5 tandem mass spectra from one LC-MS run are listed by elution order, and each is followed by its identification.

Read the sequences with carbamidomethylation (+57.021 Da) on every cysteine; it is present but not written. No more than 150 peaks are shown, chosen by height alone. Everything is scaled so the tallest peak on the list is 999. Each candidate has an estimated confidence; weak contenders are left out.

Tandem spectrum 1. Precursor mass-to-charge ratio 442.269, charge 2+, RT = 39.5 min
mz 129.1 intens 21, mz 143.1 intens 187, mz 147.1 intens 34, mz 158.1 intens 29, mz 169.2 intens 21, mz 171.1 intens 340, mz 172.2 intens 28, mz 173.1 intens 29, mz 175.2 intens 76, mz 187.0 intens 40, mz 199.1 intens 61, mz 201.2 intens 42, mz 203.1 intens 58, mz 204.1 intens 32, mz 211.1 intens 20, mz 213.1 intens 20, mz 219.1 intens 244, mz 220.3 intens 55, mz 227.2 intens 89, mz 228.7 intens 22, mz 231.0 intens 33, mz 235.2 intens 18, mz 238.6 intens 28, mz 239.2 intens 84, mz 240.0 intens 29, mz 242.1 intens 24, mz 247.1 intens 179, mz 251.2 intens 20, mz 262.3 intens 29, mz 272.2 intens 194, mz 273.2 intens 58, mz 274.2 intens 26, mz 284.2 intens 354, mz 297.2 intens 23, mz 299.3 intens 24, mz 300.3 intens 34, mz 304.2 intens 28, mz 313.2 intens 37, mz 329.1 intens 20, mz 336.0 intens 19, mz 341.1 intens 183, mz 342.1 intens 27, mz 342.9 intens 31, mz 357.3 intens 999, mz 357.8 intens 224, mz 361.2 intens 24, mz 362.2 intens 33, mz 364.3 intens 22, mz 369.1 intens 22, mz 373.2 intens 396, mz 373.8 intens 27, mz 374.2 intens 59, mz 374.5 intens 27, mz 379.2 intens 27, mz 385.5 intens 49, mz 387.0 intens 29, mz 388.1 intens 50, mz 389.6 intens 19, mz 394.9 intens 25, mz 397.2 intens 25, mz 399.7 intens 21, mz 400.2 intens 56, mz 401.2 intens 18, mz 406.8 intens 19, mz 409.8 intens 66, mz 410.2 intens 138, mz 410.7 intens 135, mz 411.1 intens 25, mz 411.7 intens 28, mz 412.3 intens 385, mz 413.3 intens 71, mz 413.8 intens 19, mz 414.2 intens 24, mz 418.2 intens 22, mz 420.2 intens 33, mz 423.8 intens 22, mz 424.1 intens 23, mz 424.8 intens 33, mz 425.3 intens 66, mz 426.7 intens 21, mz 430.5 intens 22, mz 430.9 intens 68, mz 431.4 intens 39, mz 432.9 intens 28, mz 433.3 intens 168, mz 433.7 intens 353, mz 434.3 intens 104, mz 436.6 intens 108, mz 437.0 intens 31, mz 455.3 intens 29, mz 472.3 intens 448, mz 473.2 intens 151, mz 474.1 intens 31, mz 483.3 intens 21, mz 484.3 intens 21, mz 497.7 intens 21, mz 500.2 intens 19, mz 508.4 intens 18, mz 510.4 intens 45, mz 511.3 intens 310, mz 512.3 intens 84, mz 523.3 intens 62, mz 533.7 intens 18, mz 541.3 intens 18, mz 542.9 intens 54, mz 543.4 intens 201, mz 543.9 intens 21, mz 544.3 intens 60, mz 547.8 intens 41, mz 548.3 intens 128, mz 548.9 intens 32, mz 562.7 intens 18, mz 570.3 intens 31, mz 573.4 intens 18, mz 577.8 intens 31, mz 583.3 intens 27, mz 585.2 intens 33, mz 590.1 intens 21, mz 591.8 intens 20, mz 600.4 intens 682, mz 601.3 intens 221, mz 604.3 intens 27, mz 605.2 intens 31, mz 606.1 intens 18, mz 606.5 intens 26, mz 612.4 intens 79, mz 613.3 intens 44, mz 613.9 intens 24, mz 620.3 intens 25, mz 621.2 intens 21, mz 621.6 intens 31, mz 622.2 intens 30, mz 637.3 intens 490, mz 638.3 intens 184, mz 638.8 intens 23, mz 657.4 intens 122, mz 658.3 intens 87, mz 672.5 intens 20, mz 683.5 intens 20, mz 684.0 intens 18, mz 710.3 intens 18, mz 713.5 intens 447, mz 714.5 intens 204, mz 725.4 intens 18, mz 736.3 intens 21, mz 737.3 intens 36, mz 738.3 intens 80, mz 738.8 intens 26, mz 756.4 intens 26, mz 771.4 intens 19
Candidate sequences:
  AVIGAVTPR (almost certain, 99%)
Bond coverage: 7 of 8
Taxon: Prymnesium parvum
Fragment assignments: 143.1 -> a2, 171.1 -> b2, 175.2 -> y1, 272.2 -> y2, 284.2 -> b3, 341.1 -> b4, 357.3 -> y7++, 373.2 -> y3, 412.3 -> b5, 413.3 -> b5 M+1, 433.7 -> p-H2O++, 472.3 -> y4, 473.2 -> y4 M+1, 511.3 -> b6, 512.3 -> b6 M+1, 543.4 -> y5, 600.4 -> y6, 601.3 -> y6 M+1, 612.4 -> b7, 713.5 -> y7, 714.5 -> y7 M+1

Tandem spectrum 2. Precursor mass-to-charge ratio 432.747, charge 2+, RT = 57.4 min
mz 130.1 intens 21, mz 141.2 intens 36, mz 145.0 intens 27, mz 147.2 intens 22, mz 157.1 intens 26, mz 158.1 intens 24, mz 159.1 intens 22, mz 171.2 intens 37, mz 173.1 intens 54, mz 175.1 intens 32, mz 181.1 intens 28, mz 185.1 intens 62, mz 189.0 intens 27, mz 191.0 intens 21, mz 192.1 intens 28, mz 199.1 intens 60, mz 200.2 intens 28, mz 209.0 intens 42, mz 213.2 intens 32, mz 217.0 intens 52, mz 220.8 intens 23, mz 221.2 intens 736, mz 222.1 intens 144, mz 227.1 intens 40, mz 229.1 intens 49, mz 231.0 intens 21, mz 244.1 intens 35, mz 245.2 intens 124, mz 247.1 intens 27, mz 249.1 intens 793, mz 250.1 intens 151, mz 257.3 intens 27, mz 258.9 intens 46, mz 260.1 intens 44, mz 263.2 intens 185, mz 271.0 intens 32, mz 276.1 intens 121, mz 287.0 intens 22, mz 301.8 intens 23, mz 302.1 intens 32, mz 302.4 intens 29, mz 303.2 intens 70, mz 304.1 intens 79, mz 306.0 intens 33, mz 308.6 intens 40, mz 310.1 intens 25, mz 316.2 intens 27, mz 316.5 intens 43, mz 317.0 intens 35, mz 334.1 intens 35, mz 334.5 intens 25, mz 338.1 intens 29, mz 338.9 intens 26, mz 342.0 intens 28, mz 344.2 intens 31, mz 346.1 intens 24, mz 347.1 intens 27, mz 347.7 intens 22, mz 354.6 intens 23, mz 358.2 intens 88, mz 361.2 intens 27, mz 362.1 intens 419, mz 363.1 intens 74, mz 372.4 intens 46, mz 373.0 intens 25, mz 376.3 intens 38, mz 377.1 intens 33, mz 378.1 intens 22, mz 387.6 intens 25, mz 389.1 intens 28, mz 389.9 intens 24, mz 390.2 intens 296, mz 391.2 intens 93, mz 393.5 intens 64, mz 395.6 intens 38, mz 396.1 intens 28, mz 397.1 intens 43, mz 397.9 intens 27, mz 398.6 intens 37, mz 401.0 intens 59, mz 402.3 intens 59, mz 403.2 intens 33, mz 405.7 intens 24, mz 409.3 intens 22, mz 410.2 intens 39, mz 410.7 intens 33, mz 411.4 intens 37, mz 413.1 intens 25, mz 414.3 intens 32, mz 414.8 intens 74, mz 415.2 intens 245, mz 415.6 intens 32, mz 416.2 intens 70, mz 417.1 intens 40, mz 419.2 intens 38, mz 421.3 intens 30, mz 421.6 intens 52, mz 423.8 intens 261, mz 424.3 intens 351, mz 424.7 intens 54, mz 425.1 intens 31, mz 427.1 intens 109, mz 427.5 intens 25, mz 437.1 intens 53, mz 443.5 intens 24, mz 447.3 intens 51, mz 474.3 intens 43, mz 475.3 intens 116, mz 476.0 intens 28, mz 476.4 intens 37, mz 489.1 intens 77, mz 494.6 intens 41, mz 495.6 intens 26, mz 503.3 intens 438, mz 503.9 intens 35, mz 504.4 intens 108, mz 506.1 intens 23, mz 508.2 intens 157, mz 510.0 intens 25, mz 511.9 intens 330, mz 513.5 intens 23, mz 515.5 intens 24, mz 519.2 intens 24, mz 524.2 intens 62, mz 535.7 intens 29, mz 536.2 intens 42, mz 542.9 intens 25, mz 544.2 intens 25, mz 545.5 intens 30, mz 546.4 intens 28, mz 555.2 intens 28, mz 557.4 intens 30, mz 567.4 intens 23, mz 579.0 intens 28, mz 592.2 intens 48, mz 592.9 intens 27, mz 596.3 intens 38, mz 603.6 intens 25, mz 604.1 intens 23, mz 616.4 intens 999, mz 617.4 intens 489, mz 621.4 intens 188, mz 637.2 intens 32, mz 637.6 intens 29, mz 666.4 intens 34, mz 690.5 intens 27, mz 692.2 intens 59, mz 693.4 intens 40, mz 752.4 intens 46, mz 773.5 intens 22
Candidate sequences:
  TFLLSQR (almost certain, 98%)
Bond coverage: 5 of 6
Fragment assignments: 175.1 -> y1, 221.2 -> a2, 249.1 -> b2, 303.2 -> y2, 344.2 -> b3-H2O, 362.1 -> b3, 363.1 -> b3 M+1, 390.2 -> y3, 391.2 -> y3 M+1, 423.8 -> p-H2O++, 475.3 -> b4, 503.3 -> y4, 616.4 -> y5, 617.4 -> y5 M+1

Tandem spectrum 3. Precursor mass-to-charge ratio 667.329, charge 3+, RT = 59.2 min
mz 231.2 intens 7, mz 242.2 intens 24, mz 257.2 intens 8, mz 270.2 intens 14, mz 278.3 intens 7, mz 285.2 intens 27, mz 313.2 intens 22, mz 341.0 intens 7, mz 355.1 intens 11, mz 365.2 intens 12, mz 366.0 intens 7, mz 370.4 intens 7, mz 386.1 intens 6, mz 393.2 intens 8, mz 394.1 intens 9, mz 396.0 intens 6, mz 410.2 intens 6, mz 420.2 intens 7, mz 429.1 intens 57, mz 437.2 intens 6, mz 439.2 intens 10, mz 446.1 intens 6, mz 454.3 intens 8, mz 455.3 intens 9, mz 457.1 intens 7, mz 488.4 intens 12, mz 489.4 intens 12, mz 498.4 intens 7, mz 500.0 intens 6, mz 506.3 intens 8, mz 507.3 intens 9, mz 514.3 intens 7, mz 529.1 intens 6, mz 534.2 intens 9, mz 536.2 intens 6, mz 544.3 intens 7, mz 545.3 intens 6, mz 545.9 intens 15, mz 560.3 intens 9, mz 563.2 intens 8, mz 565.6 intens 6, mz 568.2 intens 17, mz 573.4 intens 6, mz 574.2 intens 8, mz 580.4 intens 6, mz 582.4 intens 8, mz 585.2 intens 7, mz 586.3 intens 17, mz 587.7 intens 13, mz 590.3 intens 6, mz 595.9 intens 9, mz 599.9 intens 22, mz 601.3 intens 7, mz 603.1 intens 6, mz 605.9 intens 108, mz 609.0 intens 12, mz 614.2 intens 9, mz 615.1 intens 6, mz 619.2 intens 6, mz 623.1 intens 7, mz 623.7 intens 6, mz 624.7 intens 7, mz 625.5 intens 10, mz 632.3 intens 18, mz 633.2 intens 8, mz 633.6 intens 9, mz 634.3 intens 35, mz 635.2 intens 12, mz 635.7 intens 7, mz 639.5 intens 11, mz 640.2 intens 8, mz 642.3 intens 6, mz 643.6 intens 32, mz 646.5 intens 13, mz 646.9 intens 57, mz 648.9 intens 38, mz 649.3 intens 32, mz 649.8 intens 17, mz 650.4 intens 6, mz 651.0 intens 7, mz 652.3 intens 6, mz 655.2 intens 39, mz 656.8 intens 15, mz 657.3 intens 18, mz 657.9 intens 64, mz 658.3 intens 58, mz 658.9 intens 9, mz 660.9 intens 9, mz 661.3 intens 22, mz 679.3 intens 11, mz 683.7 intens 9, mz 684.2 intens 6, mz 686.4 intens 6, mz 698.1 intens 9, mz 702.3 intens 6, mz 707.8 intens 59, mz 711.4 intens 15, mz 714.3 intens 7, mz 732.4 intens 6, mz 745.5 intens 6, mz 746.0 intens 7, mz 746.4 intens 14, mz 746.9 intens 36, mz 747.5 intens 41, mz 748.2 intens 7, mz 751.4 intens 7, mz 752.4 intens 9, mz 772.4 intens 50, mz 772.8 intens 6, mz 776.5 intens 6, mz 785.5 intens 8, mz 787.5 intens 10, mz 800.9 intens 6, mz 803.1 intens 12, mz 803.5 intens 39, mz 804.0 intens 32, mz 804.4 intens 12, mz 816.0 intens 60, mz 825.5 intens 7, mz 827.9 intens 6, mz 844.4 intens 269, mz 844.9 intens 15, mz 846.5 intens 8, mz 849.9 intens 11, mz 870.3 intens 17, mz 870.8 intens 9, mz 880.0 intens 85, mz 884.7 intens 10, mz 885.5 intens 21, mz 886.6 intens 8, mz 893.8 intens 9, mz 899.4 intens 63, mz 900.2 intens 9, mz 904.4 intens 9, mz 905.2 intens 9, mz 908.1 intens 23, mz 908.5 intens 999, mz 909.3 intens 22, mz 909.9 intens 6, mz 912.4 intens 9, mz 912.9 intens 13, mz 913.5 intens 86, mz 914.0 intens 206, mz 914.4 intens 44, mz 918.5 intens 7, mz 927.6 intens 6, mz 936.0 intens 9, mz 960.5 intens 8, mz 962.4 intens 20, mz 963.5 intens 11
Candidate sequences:
  AIGAGSEGAQTQLQEQFHK (highly likely, 90%)
Bond coverage: 6 of 18
Taxon: Prymnesium parvum
Fragment assignments: 242.2 -> b3, 313.2 -> b4, 605.9 -> y17+++, 707.8 -> y12++, 772.4 -> y13++, 816.0 -> y14++, 844.4 -> y15++, 880.0 -> y16++, 908.5 -> y17++

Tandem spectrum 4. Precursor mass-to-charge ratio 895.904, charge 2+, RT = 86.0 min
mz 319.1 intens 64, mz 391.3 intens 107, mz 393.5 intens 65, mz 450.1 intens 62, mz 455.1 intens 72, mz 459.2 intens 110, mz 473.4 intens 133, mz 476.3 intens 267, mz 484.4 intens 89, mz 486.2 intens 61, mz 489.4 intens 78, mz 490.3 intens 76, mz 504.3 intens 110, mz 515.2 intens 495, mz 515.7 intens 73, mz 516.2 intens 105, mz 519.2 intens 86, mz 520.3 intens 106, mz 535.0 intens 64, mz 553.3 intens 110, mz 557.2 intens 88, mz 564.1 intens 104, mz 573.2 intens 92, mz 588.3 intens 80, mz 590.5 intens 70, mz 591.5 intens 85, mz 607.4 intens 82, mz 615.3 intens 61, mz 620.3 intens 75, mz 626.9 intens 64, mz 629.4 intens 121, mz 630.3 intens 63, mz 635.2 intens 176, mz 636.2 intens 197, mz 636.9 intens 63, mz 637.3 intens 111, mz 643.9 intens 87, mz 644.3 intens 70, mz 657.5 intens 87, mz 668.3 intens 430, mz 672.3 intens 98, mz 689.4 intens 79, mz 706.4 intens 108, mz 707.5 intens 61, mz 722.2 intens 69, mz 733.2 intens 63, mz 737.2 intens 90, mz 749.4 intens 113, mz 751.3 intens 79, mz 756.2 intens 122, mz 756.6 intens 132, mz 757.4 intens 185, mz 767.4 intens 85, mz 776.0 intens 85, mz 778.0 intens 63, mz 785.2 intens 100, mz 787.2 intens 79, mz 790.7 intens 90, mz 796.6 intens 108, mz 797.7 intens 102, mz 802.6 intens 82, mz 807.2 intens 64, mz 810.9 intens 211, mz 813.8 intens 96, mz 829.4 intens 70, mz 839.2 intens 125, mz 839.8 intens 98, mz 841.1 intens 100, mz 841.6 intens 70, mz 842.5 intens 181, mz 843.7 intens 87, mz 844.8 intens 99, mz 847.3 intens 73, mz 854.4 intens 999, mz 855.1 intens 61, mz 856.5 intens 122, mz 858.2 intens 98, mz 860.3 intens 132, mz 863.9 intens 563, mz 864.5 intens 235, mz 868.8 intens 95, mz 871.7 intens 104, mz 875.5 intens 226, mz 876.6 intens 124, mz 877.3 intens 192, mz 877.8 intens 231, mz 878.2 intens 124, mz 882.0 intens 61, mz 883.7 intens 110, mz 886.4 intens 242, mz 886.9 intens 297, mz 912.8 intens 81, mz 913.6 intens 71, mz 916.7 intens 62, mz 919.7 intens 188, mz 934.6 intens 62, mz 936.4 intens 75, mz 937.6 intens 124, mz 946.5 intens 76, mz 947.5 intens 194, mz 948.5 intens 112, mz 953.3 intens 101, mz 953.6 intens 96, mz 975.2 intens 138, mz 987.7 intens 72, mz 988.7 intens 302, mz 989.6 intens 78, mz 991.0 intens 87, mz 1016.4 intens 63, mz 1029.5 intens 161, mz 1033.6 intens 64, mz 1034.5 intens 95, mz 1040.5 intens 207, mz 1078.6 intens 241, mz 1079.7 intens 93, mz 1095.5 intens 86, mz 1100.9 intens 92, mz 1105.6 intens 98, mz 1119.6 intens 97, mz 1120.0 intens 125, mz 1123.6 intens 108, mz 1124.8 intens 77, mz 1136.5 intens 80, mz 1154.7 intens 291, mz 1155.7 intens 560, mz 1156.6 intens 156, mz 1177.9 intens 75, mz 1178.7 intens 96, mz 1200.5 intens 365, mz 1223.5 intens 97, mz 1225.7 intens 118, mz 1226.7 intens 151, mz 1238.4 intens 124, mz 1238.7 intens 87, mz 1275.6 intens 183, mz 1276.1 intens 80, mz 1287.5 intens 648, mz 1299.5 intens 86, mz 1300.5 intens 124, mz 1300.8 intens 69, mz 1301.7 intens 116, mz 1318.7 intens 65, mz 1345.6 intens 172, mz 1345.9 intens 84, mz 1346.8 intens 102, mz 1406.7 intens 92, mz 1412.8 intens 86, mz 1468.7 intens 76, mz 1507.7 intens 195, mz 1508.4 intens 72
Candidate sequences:
  IGLGYSCSVWDM(ox)TSAK (almost certain, 99%)
Bond coverage: 8 of 15
Fragment assignments: 476.3 -> a5, 504.3 -> b5, 553.3 -> y5, 573.2 -> b6-H2O, 644.3 -> y11++, 668.3 -> y6, 751.3 -> b7, 810.9 -> y14++, 854.4 -> y7, 886.9 -> p-H2O++, 936.4 -> y8-NH3, 937.6 -> b9, 1040.5 -> y9, 1105.6 -> b10-H2O, 1123.6 -> b10, 1200.5 -> y10, 1287.5 -> y11, 1468.7 -> b13-H2O, 1507.7 -> y13

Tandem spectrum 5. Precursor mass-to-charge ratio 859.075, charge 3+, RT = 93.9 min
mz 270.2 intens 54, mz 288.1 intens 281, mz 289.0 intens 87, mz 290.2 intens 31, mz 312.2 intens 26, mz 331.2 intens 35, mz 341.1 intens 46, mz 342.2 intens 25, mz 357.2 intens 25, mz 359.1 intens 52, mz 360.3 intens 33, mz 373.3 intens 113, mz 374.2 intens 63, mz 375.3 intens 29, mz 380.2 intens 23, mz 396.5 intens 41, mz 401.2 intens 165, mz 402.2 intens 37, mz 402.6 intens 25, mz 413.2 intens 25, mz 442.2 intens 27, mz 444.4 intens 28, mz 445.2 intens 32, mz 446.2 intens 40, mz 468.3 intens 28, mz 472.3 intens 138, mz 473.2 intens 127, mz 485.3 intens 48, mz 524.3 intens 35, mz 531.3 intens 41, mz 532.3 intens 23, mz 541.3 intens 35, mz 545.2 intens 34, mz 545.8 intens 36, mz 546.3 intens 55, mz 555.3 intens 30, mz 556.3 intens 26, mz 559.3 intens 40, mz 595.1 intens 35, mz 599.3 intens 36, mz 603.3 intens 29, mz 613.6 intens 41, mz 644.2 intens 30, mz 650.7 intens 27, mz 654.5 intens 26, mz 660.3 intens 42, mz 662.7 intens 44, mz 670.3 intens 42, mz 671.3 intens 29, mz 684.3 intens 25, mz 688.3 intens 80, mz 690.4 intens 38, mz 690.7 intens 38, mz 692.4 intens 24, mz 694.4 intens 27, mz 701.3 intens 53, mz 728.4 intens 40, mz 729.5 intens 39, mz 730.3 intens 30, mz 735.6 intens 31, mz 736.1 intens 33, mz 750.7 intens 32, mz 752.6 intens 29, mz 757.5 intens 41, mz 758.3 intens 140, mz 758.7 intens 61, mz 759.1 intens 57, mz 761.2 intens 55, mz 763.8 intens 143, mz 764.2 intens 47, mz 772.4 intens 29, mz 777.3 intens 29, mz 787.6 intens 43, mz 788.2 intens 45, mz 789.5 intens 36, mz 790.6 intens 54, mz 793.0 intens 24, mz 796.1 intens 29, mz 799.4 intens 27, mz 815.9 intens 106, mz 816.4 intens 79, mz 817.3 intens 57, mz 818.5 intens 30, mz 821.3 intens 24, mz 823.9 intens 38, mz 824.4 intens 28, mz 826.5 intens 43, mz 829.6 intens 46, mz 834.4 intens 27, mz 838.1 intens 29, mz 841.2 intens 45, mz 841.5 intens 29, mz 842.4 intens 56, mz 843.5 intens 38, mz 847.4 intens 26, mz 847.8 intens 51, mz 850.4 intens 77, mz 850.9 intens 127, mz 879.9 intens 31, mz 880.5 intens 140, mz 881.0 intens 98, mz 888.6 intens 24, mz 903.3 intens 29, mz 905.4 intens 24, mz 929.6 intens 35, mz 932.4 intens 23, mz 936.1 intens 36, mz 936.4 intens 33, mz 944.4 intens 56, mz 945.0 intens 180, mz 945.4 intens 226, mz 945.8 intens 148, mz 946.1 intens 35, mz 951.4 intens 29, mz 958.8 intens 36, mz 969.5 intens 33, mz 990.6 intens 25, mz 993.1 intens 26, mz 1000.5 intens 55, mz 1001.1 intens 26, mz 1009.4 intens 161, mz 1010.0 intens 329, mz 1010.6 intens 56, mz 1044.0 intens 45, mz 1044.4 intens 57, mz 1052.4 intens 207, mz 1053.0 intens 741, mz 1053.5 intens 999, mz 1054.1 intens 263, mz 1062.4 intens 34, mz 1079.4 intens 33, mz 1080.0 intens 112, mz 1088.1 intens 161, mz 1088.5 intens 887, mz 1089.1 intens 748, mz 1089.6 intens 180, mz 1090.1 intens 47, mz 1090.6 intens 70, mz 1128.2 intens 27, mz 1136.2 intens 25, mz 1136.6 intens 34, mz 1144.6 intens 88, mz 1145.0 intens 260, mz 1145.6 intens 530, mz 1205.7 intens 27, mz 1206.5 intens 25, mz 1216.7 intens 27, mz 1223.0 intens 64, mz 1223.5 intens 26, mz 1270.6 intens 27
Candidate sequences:
  MGVIASEEEDNPVDVFDDKQLPK (almost certain, 99%)
Bond coverage: 10 of 22
Taxon: Prymnesium parvum
Fragment assignments: 288.1 -> b3, 357.2 -> y3, 373.3 -> a4, 401.2 -> b4, 402.2 -> b4 M+1, 472.3 -> b5, 485.3 -> y4, 559.3 -> b6, 688.3 -> b7, 728.4 -> y6, 758.3 -> y13++, 815.9 -> y14++ or y22+++, 990.6 -> y8, 1009.4 -> y17++, 1053.0 -> y18++, 1088.1 -> y19++, 1145.0 -> y20++

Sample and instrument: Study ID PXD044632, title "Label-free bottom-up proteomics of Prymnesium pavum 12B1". Sample organism: Prymnesium parvum. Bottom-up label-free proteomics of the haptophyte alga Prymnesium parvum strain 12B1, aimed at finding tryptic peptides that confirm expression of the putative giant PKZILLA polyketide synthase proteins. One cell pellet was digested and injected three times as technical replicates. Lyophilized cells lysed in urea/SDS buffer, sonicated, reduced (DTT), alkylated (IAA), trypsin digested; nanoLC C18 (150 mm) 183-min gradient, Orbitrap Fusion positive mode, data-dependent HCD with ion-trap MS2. Sample conditions: strain: 12B1; material: lyophilized cell pellet; extract: tryptic peptides (urea/SDS lysate). Digestion of the proteins employed trypsin. Instrument = Orbitrap Fusion; fragmentation = CID. Fragment masses are of low resolution, good to about 0.5 m/z.